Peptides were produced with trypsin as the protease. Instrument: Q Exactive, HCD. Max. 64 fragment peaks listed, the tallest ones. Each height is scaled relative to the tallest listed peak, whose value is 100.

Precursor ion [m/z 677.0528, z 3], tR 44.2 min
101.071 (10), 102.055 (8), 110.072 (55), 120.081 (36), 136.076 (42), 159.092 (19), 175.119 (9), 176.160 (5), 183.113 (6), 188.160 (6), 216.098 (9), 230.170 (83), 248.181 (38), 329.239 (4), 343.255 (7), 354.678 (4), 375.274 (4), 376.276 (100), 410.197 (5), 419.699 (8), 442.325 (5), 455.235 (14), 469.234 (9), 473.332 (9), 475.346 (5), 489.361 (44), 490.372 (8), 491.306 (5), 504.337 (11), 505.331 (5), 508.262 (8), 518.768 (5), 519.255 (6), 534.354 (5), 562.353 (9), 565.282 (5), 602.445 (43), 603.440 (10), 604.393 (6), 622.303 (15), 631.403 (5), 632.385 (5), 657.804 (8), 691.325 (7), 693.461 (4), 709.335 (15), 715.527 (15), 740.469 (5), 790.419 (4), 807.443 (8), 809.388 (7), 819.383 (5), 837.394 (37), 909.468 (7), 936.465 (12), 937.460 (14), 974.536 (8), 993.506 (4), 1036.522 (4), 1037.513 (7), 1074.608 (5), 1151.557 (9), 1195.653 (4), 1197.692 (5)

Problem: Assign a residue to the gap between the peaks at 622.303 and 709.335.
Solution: A gap of 87.032 fits serine (S), residue mass 87.032.

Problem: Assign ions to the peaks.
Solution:
- y1 +K(tmt), 376.276
- y2 +L, 489.361
- y3 +L, 602.445
- y4 +I, 715.527
- b2 +(tmt)-YD, 508.262
- b3 +G, 565.282
- b4 +G, 622.303
- b5 +S, 709.335
- b6 +Q, 837.394
- b7 +V, 936.465
- b8 +T, 1037.513
- b9 +N, 1151.557
- b5-H2O, 691.325
- b6-H2O, 819.383
- internal SQ, 216.098
- immonium Q, 101.071
- immonium Y, 136.076
- tag ion, 230.170

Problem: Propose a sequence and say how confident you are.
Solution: (tmt)-YDGGSQVTNYILLK(tmt) (99%)

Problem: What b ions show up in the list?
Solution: b2, b3, b4, b5, b6, b7, b8 and b9.

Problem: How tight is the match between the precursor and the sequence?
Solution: The error is +3.4 ppm, given a calculated m/z of 677.0505.

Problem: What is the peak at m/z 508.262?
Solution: What appears at m/z 508.262 is b2, namely the first 2 residues (YD), charge 1+.

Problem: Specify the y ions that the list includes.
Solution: y1, y2, y3 and y4.